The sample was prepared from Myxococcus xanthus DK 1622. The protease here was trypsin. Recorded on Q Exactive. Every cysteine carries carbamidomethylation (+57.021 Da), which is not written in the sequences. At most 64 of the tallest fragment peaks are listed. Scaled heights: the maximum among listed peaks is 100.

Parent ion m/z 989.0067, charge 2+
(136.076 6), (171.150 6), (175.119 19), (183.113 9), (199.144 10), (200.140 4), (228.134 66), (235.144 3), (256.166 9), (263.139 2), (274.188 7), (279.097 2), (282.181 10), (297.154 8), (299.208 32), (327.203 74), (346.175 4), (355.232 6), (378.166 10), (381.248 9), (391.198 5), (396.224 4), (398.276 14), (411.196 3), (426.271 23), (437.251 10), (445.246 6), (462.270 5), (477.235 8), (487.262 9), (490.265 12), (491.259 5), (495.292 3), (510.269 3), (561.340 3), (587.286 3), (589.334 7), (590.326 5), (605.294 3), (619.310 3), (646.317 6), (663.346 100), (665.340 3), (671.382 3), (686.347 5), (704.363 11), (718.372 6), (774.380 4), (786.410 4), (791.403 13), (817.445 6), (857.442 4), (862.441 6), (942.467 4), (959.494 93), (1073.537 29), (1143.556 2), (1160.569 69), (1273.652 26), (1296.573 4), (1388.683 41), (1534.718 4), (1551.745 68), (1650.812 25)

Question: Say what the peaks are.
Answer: 136.076 [Imm-Y] | 171.150 [internal-VV-28] | 175.119 [y1] | 199.144 [internal-VV] | 200.140 [a3] | 228.134 [b3] | 235.144 [internal-VY-28] | 256.166 [internal-GVV] | 263.139 [internal-VY] | 274.188 [y2] | 279.097 [internal-YD] | 297.154 [internal-PAQ] | 299.208 [a4] | 327.203 [b4] | 355.232 [internal-GVVV] | 378.166 [internal-VYD] | 398.276 [a5] | 411.196 [internal-NPAQ] | 426.271 [b5] | 437.251 [y3] | 477.235 [internal-VVYD] | 561.340 [a6] | 589.334 [b6] | 646.317 [y5-17] | 663.346 [y5] | 686.347 [b7-18] | 704.363 [b7] | 774.380 [y6-17] | 791.403 [y6] | 817.445 [b8] | 862.441 [y7] | 942.467 [y8-17] | 959.494 [y8] | 1073.537 [y9] | 1160.569 [y10] | 1273.652 [y11] | 1388.683 [y12] | 1534.718 [y13-17] | 1551.745 [y13] | 1650.812 [y14]

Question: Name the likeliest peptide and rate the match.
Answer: AGVVVYDISNPAQPEYVR (confidence 99%)

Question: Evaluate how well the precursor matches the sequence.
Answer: The calculated m/z comes out at 989.0074, for an error of -0.8 ppm.

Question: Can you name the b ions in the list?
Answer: b3, b4, b5, b6, b7 and b8.

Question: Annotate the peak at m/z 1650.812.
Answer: m/z 1650.812, ion y14, the last 14 residues (VYDISNPAQPEYVR), charge 1+.